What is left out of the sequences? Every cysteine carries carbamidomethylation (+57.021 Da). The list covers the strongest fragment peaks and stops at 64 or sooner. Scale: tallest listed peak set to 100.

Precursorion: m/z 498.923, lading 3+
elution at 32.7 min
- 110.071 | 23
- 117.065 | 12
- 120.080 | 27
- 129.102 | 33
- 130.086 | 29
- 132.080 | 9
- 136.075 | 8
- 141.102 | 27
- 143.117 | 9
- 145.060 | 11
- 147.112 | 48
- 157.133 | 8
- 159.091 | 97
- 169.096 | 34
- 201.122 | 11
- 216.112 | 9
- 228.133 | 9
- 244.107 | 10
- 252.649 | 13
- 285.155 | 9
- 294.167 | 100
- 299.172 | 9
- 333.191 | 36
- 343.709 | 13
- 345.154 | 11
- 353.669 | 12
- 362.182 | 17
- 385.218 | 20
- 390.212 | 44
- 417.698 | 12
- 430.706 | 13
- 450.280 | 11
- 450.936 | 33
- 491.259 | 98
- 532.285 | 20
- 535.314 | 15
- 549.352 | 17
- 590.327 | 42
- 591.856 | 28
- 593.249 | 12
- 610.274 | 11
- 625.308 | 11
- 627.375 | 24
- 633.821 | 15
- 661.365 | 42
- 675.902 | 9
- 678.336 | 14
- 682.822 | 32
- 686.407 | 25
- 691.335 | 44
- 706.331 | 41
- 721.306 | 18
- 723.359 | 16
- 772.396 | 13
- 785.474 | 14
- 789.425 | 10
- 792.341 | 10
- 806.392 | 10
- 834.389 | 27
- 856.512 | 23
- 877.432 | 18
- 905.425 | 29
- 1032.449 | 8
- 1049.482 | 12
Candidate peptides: unassigned
Observed mass: 1493.747 Da

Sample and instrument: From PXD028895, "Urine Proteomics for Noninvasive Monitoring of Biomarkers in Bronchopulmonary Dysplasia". The sample was obtained from Homo sapiens. The sample: material: urine; time: within 72 hours of birth; extract: MStern Blotting tryptic digest. Peptides were produced with trypsin as the protease. Recorded with HCD fragmentation (instrument: Q Exactive).